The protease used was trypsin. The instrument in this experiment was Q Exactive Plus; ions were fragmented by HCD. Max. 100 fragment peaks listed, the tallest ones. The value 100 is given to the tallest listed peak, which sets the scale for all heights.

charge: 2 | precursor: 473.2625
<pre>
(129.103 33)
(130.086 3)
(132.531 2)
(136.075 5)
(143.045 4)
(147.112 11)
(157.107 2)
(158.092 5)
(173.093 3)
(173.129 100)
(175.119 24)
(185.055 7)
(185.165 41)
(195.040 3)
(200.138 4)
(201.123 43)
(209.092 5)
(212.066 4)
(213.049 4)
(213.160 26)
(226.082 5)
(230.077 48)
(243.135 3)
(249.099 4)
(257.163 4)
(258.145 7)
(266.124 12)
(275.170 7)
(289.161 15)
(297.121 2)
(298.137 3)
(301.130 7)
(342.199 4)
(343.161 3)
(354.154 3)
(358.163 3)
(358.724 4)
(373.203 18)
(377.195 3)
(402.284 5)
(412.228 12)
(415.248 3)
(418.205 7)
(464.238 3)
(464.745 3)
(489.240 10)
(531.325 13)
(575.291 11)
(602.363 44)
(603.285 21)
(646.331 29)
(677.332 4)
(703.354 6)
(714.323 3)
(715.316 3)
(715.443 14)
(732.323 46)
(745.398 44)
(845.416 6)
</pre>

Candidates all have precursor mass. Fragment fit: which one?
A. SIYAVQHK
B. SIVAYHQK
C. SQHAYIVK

B, that is, SIVAYHQK.

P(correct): 0.99
Annotation: 129.10 (y1-H2O), 130.09 (y1-NH3), 136.08 (imm Y), 147.11 (y1), 173.13 (a2), 201.12 (b2), 257.16 (y2-H2O), 258.15 (y2-NH3), 275.17 (y2), 373.20 (y6++), 412.23 (y3), 464.75 (precursor-NH3++), 575.29 (y4), 646.33 (y5), 745.40 (y6)
Likely also present: VLENAEGGR [z=2] - 175.12 (y1), 213.16 (b2), 289.16 (y3), 342.20 (b3), 418.21 (y4), 489.24 (y5), 603.29 (y6), 732.32 (y7)